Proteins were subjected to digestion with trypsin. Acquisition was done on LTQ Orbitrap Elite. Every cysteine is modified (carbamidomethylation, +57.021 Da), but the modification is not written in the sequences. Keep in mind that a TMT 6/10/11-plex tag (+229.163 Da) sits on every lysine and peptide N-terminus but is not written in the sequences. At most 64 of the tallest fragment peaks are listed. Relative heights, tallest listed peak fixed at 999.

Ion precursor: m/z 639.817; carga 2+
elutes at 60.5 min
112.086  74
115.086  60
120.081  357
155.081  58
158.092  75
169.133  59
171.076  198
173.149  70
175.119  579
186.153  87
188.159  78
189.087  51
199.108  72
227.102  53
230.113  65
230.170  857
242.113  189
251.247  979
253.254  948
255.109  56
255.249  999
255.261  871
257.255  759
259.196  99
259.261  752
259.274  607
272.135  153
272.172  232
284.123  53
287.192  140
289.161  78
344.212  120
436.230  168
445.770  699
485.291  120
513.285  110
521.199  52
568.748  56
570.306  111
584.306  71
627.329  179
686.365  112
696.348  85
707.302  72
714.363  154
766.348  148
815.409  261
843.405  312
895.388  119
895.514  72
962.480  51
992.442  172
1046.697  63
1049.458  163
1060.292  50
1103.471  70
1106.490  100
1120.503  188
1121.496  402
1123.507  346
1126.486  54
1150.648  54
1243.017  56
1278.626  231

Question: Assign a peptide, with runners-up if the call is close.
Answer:
  GPEGGSEFNR (secure)

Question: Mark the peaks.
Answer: 230.17 -> cleaved tag; 175.12 -> y1; 120.08 -> immonium F; 843.41 -> b7; 815.41 -> a7; 1278.63 -> parent; 627.33 -> b5; 992.44 -> y9; 436.23 -> y3; 714.36 -> b6; 272.14 -> y2-NH3; 766.35 -> y7; 287.19 -> b1; 485.29 -> a3; 895.39 -> y8; 686.37 -> a6; 570.31 -> b4; 513.29 -> b3; 259.20 -> a1; 696.35 -> b6-H2O; 289.16 -> y2; 158.09 -> y1-NH3; 112.09 -> immonium R-NH3; 284.12 -> int. PEG